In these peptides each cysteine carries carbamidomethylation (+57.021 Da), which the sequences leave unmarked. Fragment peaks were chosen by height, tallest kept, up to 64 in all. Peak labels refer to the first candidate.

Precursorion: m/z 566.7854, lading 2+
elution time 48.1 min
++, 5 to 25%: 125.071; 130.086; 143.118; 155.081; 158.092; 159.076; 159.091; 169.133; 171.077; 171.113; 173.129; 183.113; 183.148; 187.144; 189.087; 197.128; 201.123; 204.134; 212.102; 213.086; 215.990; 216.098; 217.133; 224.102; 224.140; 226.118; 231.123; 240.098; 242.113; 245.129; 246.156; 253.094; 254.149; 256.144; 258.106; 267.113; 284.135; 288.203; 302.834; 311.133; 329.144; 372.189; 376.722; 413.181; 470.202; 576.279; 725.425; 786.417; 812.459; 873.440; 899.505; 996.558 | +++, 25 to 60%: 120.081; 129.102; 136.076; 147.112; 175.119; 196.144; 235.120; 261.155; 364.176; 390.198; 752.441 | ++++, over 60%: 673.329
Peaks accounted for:
  147.112 y1 +K
  204.134 y2 +G
  261.155 y3 +G
  390.198 y4 +E
  576.279 y5 +W
  673.329 y6 +P
  786.417 y7 +L
  873.440 y8 +S
  159.076 b2 +AS
  129.102 y1-H2O
  130.086 y1-NH3
  372.189 y4-H2O
  242.113 b3-H2O
  329.144 b4-H2O
  413.181 internal-PWE
  470.202 internal-PWEG
  159.091 immonium W
Hits:
1. ASTSLPWEGGK 99%
Mods: none
Elemental formula: C50H77N13O17
Monoisotopic mass: 1131.5560 Da
Share of listed intensity explained: 35%
Bond coverage: 9 of 10
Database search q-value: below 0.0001
Protein match: NADH-dependent flavin oxidoreductase (PMI1694, B4EYZ1)
Location: 108-118
Species: Proteus mirabilis
Measured neutral mass: 1131.556 Da
Stretches of unproven order: A1-S2

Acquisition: Species listed for the study: Candida albicans and Proteus mirabilis HI4320. Digested with trypsin. The data come from Q Exactive HF.